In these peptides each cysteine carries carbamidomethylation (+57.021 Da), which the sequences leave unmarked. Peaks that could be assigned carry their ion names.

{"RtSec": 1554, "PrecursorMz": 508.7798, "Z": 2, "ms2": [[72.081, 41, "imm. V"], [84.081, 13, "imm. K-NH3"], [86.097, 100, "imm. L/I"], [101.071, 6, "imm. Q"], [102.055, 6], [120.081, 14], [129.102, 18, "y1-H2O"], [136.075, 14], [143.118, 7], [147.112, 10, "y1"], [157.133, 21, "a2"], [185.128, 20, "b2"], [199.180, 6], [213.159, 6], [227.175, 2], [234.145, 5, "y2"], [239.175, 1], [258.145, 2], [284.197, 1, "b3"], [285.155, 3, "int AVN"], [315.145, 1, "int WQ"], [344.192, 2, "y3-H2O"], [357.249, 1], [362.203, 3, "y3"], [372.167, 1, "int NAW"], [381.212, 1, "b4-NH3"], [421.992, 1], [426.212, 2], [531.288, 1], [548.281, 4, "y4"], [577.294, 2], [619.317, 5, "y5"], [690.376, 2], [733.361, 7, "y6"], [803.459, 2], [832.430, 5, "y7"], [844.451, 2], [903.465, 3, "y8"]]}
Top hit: LAVNAWQSK
P(correct): 0.99
Mods: none
Elemental formula: C46H73N13O13
Monoisotopic mass: 1015.5451 Da
Precursor mass error: -0.0 ppm
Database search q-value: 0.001
Precursor neutral mass: 1015.545 Da
Order not shown by the fragments: none

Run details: The protease here was trypsin. For these measurements the instrument was Q Exactive HF.